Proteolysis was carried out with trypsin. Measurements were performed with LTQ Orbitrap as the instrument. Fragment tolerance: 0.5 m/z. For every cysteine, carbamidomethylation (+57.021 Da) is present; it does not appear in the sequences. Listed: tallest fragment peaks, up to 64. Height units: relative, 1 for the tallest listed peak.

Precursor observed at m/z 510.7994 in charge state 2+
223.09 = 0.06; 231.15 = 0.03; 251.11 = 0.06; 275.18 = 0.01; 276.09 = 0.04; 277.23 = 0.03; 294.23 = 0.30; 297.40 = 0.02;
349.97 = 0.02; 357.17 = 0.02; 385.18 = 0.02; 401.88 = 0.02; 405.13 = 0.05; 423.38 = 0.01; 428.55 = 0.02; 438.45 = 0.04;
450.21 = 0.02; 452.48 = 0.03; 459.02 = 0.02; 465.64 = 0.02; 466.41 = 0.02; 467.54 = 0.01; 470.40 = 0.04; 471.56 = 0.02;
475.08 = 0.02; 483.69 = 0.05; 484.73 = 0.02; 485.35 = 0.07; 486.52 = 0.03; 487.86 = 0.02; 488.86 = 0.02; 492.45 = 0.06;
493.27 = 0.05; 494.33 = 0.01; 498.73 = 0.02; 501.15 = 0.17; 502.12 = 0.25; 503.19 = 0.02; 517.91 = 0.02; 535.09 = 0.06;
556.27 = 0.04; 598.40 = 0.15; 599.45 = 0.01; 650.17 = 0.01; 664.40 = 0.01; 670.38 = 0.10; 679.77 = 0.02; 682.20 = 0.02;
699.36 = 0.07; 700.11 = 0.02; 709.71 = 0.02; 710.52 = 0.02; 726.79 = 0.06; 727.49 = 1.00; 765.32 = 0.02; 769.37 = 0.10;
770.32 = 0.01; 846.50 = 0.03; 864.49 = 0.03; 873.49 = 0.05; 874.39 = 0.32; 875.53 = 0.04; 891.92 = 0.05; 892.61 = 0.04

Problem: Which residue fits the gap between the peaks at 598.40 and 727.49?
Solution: For a gap of 129.09, the match is glutamate (E), with residue mass 129.04.

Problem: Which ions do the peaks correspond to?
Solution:
294.23 y2
765.32 y6
864.49 y7
357.17 b3
470.40 b4
598.40 b5
727.49 b6
874.39 b7
452.48 b4-H2O
710.52 b6-NH3
502.12 prec-H2O^2+
471.56 b4 M+1
599.45 b5 M+1
875.53 b7 M+1

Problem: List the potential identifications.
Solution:
1. RVTLQEFK: 99%

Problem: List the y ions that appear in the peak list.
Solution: y2, y6 and y7.

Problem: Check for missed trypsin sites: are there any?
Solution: 1 found, after R1.